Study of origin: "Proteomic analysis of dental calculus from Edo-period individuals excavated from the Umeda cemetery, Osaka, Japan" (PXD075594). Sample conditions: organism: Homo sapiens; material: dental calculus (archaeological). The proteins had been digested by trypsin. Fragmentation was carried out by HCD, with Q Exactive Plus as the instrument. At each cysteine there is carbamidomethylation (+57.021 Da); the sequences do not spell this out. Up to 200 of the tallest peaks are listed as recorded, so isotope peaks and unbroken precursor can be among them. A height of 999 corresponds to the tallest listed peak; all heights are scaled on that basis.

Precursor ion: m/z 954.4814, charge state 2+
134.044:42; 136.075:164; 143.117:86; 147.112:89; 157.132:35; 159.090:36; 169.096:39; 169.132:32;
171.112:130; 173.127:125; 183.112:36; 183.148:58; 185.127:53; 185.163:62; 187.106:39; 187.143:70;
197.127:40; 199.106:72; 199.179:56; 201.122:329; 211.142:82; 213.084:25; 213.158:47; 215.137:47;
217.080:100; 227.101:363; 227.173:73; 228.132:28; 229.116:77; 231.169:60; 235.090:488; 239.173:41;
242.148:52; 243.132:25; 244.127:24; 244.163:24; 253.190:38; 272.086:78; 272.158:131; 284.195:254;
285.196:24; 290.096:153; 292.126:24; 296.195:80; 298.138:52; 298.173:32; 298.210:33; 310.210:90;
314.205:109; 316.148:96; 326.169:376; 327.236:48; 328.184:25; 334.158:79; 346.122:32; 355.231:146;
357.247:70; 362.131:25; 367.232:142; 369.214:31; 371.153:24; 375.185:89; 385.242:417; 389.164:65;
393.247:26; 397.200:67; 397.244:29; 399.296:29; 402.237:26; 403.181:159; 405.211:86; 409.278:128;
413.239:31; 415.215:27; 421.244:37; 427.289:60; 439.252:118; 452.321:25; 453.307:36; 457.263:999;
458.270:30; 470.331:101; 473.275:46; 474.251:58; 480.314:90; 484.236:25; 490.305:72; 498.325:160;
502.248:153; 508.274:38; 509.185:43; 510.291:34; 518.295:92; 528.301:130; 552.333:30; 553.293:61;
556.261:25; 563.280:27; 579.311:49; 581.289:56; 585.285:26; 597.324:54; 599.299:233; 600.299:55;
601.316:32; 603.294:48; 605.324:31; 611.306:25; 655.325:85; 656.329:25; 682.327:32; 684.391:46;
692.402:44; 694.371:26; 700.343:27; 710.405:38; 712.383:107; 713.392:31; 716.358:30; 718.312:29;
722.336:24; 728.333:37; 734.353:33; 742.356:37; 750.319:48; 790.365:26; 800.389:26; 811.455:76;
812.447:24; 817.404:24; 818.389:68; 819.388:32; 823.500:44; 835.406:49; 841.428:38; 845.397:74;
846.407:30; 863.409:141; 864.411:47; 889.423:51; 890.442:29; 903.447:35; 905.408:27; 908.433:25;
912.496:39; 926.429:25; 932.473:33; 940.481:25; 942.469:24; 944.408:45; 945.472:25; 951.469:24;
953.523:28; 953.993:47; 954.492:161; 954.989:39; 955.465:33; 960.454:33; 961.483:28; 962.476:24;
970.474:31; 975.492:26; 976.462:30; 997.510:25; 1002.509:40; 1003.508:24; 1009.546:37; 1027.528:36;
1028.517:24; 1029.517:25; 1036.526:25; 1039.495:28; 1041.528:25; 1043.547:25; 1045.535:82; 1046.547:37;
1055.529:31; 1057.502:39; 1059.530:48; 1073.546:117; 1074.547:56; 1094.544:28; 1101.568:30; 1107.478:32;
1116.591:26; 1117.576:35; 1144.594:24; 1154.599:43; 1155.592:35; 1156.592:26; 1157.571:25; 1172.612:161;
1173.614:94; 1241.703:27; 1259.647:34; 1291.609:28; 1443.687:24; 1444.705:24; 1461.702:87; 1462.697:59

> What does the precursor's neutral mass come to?
Neutral mass: 1906.948 Da; formula: (m/z − 1.00728) × 2.

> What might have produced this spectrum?
GILAYSEEPLVSSDIVTD, probability 0.99

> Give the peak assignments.
134.044: y1+ | 136.075: Imm-Y | 143.117: a2+ | 171.112: b2+ | 217.080: y2-H2O+ | 235.090: y2+ | 272.086: int(SSD-H2O) | 284.195: b3+ | 285.196: b3+ M+1 | 290.096: int(SSD) | 296.195: int(IVT-H2O) | 298.210: int(ILA) | 310.210: int(PLV) | 314.205: int(IVT) | 316.148: y3-H2O+ | 327.236: a4+ | 328.184: int(DIV) | 334.158: y3+ | 346.122: int(SEE) | 355.231: b4+ | 389.164: int(VSSD) | 397.244: int(PLVS) | 403.181: int(SSDI) | 415.215: int(SDIV) | 439.252: int(EPLV) | 509.185: int(YSEE) | 518.295: b5+ | 599.299: int(PLVSSD) | 600.299: int(PLVSSD) M+1 | 605.324: b6+ | 716.358: b7-H2O+ | 835.406: y8+ | 845.397: b8-H2O+ | 846.407: b8-H2O+ M+1 | 863.409: b8+ | 864.411: b8+ M+1 | 945.472: prec-H2O++ | 960.454: b9+ | 1027.528: y10-H2O+ | 1045.535: y10+ | 1046.547: y10+ M+1 | 1055.529: b10-H2O+ | 1073.546: b10+ | 1074.547: b10+ M+1 | 1154.599: b11-H2O+ | 1172.612: b11+ | 1173.614: b11+ M+1 | 1259.647: b12+ | 1443.687: b14-H2O+ | 1461.702: b14+ | 1462.697: b14+ M+1

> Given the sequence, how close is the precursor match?
Using the theoretical m/z of 954.4779, one obtains an error of +3.7 ppm.